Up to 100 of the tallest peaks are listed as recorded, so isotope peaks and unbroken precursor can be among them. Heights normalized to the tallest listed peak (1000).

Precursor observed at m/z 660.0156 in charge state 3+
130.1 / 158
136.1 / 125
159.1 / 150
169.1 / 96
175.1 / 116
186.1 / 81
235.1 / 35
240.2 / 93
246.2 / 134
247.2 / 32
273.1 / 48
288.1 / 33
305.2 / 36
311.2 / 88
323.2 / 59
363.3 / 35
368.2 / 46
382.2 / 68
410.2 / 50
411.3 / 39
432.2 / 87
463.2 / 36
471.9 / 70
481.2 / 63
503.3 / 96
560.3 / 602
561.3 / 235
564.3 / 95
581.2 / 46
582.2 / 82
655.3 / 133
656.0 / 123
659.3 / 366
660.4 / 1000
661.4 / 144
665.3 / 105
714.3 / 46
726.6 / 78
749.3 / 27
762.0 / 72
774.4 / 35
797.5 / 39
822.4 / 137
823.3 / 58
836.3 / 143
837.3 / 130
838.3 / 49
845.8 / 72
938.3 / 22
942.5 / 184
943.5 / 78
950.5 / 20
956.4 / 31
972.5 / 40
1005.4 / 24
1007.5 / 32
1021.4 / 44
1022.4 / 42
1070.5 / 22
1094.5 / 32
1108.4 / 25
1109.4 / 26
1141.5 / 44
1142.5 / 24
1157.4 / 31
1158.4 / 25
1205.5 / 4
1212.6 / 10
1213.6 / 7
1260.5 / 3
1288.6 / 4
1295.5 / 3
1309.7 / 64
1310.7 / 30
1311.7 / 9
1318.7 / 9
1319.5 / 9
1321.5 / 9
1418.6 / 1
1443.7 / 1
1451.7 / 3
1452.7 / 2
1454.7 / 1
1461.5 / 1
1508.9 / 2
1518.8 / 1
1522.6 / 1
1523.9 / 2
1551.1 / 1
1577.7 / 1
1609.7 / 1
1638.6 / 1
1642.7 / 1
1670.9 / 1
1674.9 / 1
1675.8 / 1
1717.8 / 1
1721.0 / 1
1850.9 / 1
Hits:
1. ESAPAAAAPAAQPALAARSEK, probability 0.99
Modified residues: none
Elemental formula: C84H140N26O29
Mass error: -1.5 ppm
Intensity explained: 19%
Cleavages seen: 11 of 20
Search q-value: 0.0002
Neutral mass: 1977.025 Da
Ion assignments: 130.1 y1-NH3; 288.1 b3; 363.3 y3; 410.2 b10-H2O++; 471.9 y9++; 564.3 y18+++; 655.3 y13++; 726.6 y15++; 762.0 y16++; 774.4 y7; 797.5 y17++; 942.5 y9; 943.5 y9 iso1; 1070.5 y10; 1141.5 y11; 1142.5 y11 iso1; 1212.6 y12; 1213.6 y12 iso1; 1309.7 y13; 1310.7 y13 iso1

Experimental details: The protease here was trypsin. Fragmentation: HCD; instrument: Orbitrap Fusion. The fragment scans are low resolution (about ±0.5 m/z).